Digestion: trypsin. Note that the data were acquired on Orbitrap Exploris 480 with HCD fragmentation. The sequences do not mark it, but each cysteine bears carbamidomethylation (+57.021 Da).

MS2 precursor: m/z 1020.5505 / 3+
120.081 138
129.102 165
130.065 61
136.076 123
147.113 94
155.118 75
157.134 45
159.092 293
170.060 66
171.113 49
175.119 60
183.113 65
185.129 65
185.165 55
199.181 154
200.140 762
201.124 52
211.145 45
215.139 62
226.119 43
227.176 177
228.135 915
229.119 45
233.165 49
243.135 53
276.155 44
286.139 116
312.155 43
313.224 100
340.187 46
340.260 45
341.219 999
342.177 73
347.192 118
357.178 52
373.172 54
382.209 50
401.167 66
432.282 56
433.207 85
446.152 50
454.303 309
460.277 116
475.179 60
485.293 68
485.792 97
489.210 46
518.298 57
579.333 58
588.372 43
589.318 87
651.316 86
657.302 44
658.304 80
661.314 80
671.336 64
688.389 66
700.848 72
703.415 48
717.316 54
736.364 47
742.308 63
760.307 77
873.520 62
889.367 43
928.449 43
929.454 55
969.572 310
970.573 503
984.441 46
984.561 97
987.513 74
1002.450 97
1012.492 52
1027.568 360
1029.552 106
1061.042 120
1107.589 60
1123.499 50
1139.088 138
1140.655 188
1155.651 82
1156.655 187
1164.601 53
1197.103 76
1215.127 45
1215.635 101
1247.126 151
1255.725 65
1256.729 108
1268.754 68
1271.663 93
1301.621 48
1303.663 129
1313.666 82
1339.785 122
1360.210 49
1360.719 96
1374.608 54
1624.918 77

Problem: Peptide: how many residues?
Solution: It has 28 residues.

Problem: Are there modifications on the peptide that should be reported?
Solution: Yes; oxidation on M12.

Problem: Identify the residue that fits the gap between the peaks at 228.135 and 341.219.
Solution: Gap: 113.084 | Match: leucine or isoleucine (L/I) | Residue mass: 113.084

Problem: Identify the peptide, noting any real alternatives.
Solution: NILIITDGVFSM[Oxidation]DGDIAKLPEIVELAEK (secure, 99%)

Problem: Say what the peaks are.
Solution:
- F immonium, 120.08
- y1-H2O+, 129.10
- y1+, 147.11
- int(IA-CO), 157.13
- int(IA), 185.13
- int(IL-CO), 199.18
- a2+, 200.14
- int(DI-CO), 201.12
- int(LP), 211.15
- int(IT), 215.14
- int(IL), 227.18
- b2+, 228.14
- int(DI), 229.12
- int(EI), 243.14
- y2+, 276.16
- int(GDI), 286.14
- a3+, 313.22
- int(LPE), 340.19
- int(ILI), 340.26
- b3+, 341.22
- y3+, 347.19
- int(GDIA), 357.18
- int(TDGV), 373.17
- int(DGDI), 401.17
- b4+, 454.30
- y4+, 460.28
- y5+, 589.32
- y6+, 688.39
- y18++, 987.51
- y9+, 1027.57
- y19++, 1061.04
- y21++, 1139.09
- y10+, 1140.66
- b11-H2O+, 1155.65
- y23-CH4SO++, 1215.13
- y23-CH4SO++ M+1, 1215.64
- y23++, 1247.13
- y11+, 1268.75
- y24-CH4SO++, 1271.66
- y24++, 1303.66
- y12+, 1339.79
- y25++, 1360.21
- y25++ M+1, 1360.72
- y15+, 1624.92